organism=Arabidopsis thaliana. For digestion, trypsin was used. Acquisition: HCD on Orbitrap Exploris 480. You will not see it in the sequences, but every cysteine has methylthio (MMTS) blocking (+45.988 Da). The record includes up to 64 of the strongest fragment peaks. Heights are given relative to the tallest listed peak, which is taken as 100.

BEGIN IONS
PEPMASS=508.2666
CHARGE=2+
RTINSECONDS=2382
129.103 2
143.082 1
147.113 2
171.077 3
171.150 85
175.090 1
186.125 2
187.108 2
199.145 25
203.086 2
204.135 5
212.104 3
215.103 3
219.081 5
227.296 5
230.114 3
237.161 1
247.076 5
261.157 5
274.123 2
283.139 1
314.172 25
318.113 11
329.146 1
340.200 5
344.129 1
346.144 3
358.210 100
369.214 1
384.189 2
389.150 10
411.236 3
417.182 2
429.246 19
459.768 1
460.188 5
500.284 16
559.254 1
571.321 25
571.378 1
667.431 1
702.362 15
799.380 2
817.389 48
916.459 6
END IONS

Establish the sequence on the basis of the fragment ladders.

The neutral mass calculated from the precursor m/z 508.2666 and charge 2+ is 1014.519 Da.

We read the y series from the C-terminus, starting from water plus a proton (19.018):
y1 147.113: +128.095 = K
y2 204.135: +57.022 = G
y3 261.157: +57.022 = G
y4 358.210: +97.053 = P
y5 429.246: +71.036 = A
y6 500.284: +71.038 = A
y7 571.321: +71.037 = A
y8 702.362: +131.041 = M
y9 817.389: +115.027 = D
y10 916.459: +99.070 = V
Intact peptide (MH+) less the final y ion: 99.07 = V

b series, read from the N-terminus, beginning at a proton (1.007):
b2 199.145: +198.138 = a gap consistent with V + V
b3 314.172: +115.027 = D

VVDMAAAPGGK is the matched peptide, and its calculated mass is 1014.517 Da.

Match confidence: 99%
Fragment annotation: 129.103 y1-H2O | 143.082 int. AA | 147.113 y1 | 171.150 a2 | 175.090 int. MA-CO | 186.125 y2-H2O | 187.108 y2-NH3 | 199.145 b2 | 203.086 int. MA | 204.135 y2 | 212.104 int. PGG | 215.103 int. VD | 219.081 int. DM-CO | 247.076 int. DM | 261.157 y3 | 274.123 int. MAA | 283.139 int. APGG | 314.172 b3 | 318.113 int. DMA | 340.200 y4-H2O | 346.144 int. VDM | 358.210 y4 | 389.150 int. DMAA | 417.182 int. VDMA | 429.246 y5 | 500.284 y6 | 571.321 y7 | 702.362 y8 | 799.380 y9-H2O | 817.389 y9 | 916.459 y10